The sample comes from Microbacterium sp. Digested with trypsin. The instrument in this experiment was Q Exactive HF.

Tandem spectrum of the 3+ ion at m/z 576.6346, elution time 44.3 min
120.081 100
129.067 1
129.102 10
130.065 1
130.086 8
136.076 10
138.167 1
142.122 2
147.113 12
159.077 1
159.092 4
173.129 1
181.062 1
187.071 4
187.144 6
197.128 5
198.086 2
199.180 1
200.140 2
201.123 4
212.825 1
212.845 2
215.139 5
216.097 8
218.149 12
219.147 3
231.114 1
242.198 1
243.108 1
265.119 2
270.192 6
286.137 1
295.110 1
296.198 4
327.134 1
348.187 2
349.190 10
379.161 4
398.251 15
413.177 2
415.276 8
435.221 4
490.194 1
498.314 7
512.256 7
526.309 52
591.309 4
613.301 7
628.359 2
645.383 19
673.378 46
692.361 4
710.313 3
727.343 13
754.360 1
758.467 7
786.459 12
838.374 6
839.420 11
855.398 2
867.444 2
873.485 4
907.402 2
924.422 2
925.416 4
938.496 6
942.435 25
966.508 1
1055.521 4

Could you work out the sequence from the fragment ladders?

Precursor record: m/z 576.6346 | charge 3+ | neutral mass 1726.882 Da.

y ions in order from the C-terminus, measured from water plus a proton (19.018):
y1 147.113: +128.095 = K
y2 218.149: +71.036 = A
y3 349.190: +131.041 = M
y4 512.256: +163.066 = Y
y5 613.301: +101.045 = T
y6 727.343: +114.042 = N
y7 855.398: +128.055 = Q
y8 942.435: +87.037 = S
y9 1055.521: +113.086 = L/I
From the last y ion to the whole peptide (MH+): 672.37 = an unresolved gap

b ions in order from the N-terminus, measured from a proton (1.007):
b2 270.192: +269.185 = a gap (could be L/I + R, in either order)
b3 398.251: +128.059 = Q
b4 526.309: +128.058 = Q
b5 673.378: +147.069 = F
b6 786.459: +113.081 = L/I

Together the steps give {269.185}QQFLSQNTYMAK, with each open stretch written as its mass. I and L are not distinguished.

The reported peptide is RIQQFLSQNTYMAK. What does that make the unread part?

269.185 Da is RI, whose residues add up to 269.185.
Calculated mass 1726.882 Da; observed 1726.882 Da.

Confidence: very high, 99%
Peak identities:
- immonium F, 120.081
- y1-H2O, 129.102
- y1-NH3, 130.086
- immonium Y, 136.076
- y1, 147.113
- SQ-H2O internal, 198.086
- y2-H2O, 200.140
- y2-NH3, 201.123
- SQ internal, 216.097
- y2, 218.149
- a2, 242.198
- QN internal, 243.108
- TY internal, 265.119
- b2, 270.192
- YM internal, 295.110
- y3, 349.190
- NTY internal, 379.161
- b3, 398.251
- a4, 498.314
- y4, 512.256
- b4, 526.309
- y5, 613.301
- a5, 645.383
- b5, 673.378
- y6-NH3, 710.313
- y6, 727.343
- a6, 758.467
- b6, 786.459
- y7-NH3, 838.374
- y7, 855.398
- y8-H2O, 924.422
- y8-NH3, 925.416
- y8, 942.435
- y9, 1055.521
Another precursor seems to contribute: LTVFTGVSGSGK (2+), giving b2 215.139, y4 348.187, y5 435.221, y7 591.309, y8 692.361, y9 839.420, y10 938.496